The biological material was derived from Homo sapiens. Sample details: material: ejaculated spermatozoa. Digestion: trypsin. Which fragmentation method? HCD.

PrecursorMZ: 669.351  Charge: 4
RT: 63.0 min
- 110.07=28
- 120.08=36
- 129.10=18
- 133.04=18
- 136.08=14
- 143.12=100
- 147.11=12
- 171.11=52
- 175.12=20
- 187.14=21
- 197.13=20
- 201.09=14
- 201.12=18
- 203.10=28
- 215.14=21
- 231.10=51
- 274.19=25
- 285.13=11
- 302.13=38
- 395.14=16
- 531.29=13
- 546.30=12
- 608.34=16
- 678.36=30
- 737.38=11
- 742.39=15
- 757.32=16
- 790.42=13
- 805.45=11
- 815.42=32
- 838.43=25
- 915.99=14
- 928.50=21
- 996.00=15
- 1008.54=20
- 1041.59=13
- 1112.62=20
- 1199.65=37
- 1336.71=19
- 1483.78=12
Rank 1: AVITEAVC(+57.02)SFLFHSALLHFQEVR
Conf.: very high, 99%
PTMs: carbamidomethylation on C8
Matched intensity: 81%
Precursor neutral mass: 2673.375 Da
Assignments: {"imm H": 110.07, "imm F": 120.08, "imm C(cam)": 133.04, "a2": 143.12, "b2": 171.11, "y1": 175.12, "internal IT-CO": 187.14, "internal IT-H2O": 197.13, "internal EA": 201.09, "internal TE-CO": 203.10, "internal IT": 215.14, "internal TE": 231.10, "y2": 274.19, "internal FH": 285.13, "internal TEA": 302.13, "internal C(+57.02)SF": 395.14, "y4": 531.29, "y5": 678.36, "y12++": 742.39, "y13-NH3++": 790.42, "y6": 815.42, "y15++": 915.99, "y7": 928.50, "y16++": 996.00, "y8": 1041.59, "y9": 1112.62, "y10": 1199.65, "y11": 1336.71, "y12": 1483.78}